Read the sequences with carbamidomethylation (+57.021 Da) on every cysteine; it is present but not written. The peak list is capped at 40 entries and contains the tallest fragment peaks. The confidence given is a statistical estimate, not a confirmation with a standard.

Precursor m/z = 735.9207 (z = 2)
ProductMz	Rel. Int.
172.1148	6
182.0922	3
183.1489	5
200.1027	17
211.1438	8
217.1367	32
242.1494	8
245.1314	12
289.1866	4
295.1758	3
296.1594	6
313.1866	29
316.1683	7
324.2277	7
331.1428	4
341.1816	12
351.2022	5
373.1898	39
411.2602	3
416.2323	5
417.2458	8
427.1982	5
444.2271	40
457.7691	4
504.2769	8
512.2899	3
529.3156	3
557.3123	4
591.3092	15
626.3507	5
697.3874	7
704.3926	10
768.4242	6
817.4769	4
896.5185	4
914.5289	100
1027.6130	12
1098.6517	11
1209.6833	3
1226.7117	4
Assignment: MIQALPLLSSGAAAK
Chance of being right: 99%
Other candidates: -
Mods: none | Matched intensity: 87% | Protein: L-asparaginase, thermolabile family (SPO3349, Q5LN63) | Residues: 52-66 | Order not shown by the fragments: M1-I2, G11-A12, A13-K15
Peak identities: 183.1489 [int LP-CO] | 200.1027 [int QA] | 211.1438 [int LP] | 217.1367 [a2] | 242.1494 [int IQ] | 245.1314 [b2] | 289.1866 [y3] | 296.1594 [y7^2+] | 313.1866 [int IQA] | 324.2277 [int LPL] | 373.1898 [b3] | 411.2602 [int PLLS] | 416.2323 [a4] | 417.2458 [y5] | 427.1982 [b4-NH3] | 444.2271 [b4] | 457.7691 [y10^2+] | 504.2769 [y6] | 529.3156 [a5] | 557.3123 [b5] | 591.3092 [y7] | 704.3926 [y8] | 817.4769 [y9] | 896.5185 [y10-H2O] | 914.5289 [y10] | 1027.6130 [y11] | 1098.6517 [y12] | 1209.6833 [y13-NH3] | 1226.7117 [y13]

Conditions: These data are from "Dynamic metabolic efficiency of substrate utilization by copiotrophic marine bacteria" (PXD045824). The study's record names Alteromonas macleodii and Ruegeria pomeroyi DSS-3. Digestion: trypsin. The experiment used Orbitrap Fusion as its mass spectrometer.